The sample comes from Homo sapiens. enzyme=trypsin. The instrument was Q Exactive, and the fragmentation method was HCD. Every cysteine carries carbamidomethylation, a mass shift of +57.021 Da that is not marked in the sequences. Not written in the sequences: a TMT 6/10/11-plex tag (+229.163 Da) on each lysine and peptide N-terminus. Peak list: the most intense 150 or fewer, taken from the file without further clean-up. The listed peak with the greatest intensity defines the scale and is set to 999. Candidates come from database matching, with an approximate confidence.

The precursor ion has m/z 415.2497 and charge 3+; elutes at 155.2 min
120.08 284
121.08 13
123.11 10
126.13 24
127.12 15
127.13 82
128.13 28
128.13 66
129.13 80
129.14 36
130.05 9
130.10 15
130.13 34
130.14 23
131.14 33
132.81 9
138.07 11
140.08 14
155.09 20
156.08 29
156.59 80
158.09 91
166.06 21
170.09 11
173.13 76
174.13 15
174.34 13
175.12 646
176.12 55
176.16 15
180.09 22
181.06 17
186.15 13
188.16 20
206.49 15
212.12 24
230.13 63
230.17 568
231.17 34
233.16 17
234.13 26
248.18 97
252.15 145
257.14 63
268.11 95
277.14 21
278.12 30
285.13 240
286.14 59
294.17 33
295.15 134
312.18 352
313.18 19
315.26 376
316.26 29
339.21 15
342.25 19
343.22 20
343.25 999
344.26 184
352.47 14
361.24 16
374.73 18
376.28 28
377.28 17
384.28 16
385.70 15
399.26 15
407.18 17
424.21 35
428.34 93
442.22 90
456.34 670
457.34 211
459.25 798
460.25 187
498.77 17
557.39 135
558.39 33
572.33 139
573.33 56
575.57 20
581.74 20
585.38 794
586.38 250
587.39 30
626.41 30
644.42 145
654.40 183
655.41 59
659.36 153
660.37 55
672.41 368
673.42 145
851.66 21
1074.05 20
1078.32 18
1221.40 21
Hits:
  LLESIFHR [firm, 99%]
Modifications: only the fixed ones
Calculated monoisotopic mass: 1242.7287 Da
Backbone bonds with an ion: 7 of 7
Organism: Homo sapiens
Residues whose order the peaks leave open: none
Assignments: 175.12 = y1 | 312.18 = y2 | 156.59 = y2(2+) | 459.25 = y3 | 230.13 = y3(2+) | 572.33 = y4 | 659.36 = y5 | 343.25 = b1 | 456.34 = b2 | 585.38 = b3 | 672.41 = b4 | 158.09 = y1-NH3 | 294.17 = y2-H2O | 295.15 = y2-NH3 | 442.22 = y3-NH3 | 385.70 = y6-H2O(2+) | 654.40 = b4-H2O | 315.26 = a1 | 428.34 = a2 | 557.39 = a3 | 644.42 = a4 | 257.14 = int FH-CO | 285.13 = int FH | 120.08 = imm(F) | 230.17 = tag ion | 126.13 = reporter | 127.12 = reporter | 127.13 = reporter | 128.13 = reporter | 128.13 = reporter | 129.13 = reporter | 129.14 = reporter | 130.13 = reporter | 130.14 = reporter | 131.14 = reporter | 121.08 = imm(F) M+1 | 176.12 = y1 M+1 | 231.17 = tag ion M+1 | 286.14 = int FH M+1 | 313.18 = y2 M+1 | 316.26 = a1 M+1 | 344.26 = b1 M+1 | 457.34 = b2 M+1 | 460.25 = y3 M+1 | 558.39 = a3 M+1 | 573.33 = y4 M+1 | 586.38 = b3 M+1 | 587.39 = b3 M+2 | 655.41 = b4-H2O M+1 | 660.37 = y5 M+1 | 673.42 = b4 M+1